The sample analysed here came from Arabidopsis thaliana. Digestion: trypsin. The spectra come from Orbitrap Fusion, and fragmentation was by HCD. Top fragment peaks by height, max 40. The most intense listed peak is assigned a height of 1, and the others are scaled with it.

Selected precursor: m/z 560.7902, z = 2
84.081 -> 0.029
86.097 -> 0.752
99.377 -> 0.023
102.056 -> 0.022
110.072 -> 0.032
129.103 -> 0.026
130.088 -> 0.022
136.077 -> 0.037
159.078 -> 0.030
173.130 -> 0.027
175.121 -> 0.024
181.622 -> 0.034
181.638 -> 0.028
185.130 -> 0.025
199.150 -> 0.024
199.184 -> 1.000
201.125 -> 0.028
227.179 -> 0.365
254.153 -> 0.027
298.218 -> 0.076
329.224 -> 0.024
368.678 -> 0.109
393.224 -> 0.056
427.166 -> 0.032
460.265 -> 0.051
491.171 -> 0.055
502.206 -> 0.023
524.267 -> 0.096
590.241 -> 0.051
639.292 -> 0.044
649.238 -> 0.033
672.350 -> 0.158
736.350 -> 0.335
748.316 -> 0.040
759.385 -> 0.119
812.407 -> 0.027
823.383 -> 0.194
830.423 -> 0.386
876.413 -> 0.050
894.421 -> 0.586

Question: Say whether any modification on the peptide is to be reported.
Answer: The answer is yes: oxidation on M8.

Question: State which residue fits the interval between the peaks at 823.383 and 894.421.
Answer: gap=71.038; residue=alanine (A); residue mass=71.037

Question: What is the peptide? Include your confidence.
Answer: LIASPDMM(+15.99)VK, probability 0.95

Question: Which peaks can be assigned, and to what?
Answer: 199.184 = a2; 86.097 = immonium L/I; 894.421 = y8; 830.423 = y8-CH4SO; 227.179 = b2; 736.350 = y6; 823.383 = y7; 672.350 = y6-CH4SO; 759.385 = y7-CH4SO; 368.678 = y6 2+; 524.267 = y4; 298.218 = b3; 393.224 = y3; 491.171 = int PDMM(+15.99); 460.265 = y4-CH4SO; 590.241 = int PDMM(+15.99)V; 876.413 = y8-H2O; 639.292 = y5; 159.078 = int AS; 84.081 = immonium K-NH3; 129.103 = y1-H2O; 185.130 = int IA; 329.224 = y3-CH4SO; 130.088 = y1-NH3

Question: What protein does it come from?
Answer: Large ribosomal subunit protein uL1c (RPL1, Q9LY66), residues 222 to 231; it is shared, with other genes numbering 3.

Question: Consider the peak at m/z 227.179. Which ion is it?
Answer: The signal at m/z 227.179 is annotated b2: the first 2 residues (LI), charge 1+.

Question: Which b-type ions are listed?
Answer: b2 and b3.

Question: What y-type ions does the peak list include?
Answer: y3, y4, y5, y6, y7 and y8.